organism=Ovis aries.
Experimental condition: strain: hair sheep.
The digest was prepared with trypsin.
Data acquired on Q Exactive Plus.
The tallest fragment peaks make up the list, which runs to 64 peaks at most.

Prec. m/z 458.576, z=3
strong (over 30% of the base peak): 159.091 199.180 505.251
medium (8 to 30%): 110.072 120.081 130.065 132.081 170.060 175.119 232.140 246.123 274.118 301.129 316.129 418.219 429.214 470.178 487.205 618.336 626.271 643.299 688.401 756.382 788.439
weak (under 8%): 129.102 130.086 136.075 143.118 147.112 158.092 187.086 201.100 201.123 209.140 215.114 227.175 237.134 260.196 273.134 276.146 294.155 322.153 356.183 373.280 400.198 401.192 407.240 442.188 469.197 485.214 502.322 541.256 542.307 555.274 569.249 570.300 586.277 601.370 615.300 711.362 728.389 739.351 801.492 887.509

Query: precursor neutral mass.
1372.706 Da, found by subtracting 1.00728 from the m/z and multiplying the difference by 3.

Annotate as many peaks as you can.
175.119 is y1+; 232.140 is y2+; 418.219 is y3+; 505.251 is y4+; 618.336 is y5+; 788.439 is y7+; 887.509 is y8+; 487.205 is b3+; 586.277 is b4+; 643.299 is b5+; 322.153 is b5++; 756.382 is b6+; 158.092 is y1-NH3+; 215.114 is y2-NH3+; 401.192 is y3-NH3+; 201.100 is y3-NH3++; 469.197 is b3-H2O+; 615.300 is a5+; 728.389 is a6+; 199.180 is int. II-CO; 201.123 is int. IS; 209.140 is int. HV-CO; 227.175 is int. II; 237.134 is int. HV; 246.123 is int. SW-CO; 273.134 is int. YH-CO; 274.118 is int. SW; 294.155 is int. HVG; 301.129 is int. YH; 400.198 is int. YHV; 407.240 is int. HVGI; 110.072 is immonium H; 136.075 is immonium Y; 159.091 is immonium W

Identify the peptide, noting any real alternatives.
WYHVGIISWGR (prob. 99%)